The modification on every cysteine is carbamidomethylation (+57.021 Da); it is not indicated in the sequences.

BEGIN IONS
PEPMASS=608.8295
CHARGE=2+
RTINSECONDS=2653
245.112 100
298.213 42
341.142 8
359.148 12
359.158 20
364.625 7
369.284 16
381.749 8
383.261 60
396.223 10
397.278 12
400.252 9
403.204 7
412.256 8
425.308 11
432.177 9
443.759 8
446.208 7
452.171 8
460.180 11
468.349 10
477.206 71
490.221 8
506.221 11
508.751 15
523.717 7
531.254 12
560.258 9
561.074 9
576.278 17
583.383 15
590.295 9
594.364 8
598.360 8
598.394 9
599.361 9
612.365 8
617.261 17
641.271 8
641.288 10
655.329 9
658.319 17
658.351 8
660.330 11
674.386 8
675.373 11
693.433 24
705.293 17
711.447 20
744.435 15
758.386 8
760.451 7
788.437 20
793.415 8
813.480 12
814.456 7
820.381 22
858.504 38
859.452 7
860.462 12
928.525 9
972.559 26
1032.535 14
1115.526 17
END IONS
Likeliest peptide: IAIVVSQFNPE 0.99
PTMs: none | Error: -4.5 ppm | Bonds covered: 7 of 10 | Protein: 6,7-dimethyl-8-ribityllumazine synthase 1 (ribH1, Q9A9S4) | Precursor neutral mass: 1215.644 Da | Specificity: one end was not made by the enzyme | Order taken from the database: I1-A2, V5-S6, P10-E11
Peaks accounted for: 245.112 = y2, 359.158 = y3, 506.221 = y4, 820.381 = y7, 1032.535 = y9, 298.213 = b3, 397.278 = b4, 583.383 = b6, 711.447 = b7, 858.504 = b8, 972.559 = b9, 341.142 = y3-H2O, 617.261 = y5-NH3, 693.433 = b7-H2O, 369.284 = a4, 477.206 = internal SQFN

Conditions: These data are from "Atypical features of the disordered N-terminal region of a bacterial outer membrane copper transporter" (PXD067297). organism=Caulobacter vibrioides NA1000. The sample: strain: NA1000; medium: PYE. Protein digestion was performed with trypsin. The spectra were recorded on timsTOF Pro.